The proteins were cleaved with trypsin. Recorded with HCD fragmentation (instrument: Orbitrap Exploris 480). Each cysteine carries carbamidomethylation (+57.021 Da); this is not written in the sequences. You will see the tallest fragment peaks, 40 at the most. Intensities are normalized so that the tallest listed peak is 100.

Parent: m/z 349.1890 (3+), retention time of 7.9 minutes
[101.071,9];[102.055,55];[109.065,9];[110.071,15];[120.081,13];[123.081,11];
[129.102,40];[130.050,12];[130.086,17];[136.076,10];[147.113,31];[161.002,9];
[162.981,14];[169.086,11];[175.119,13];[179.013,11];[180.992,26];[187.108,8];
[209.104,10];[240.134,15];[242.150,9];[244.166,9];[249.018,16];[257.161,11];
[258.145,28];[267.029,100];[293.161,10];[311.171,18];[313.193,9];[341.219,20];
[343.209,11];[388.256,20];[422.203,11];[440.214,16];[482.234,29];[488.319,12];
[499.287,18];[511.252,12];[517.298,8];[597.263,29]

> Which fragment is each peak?
147.113 y1
388.256 y3
517.298 y4
258.145 b2
129.102 y1-H2O
130.086 y1-NH3
257.161 y2-H2O
499.287 y4-H2O
240.134 b2-H2O
311.171 b3-H2O
440.214 b4-H2O
511.252 b5-H2O
102.055 a1
101.071 Imm-Q

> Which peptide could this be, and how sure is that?
EKAEAELQK
Probability correct: 99%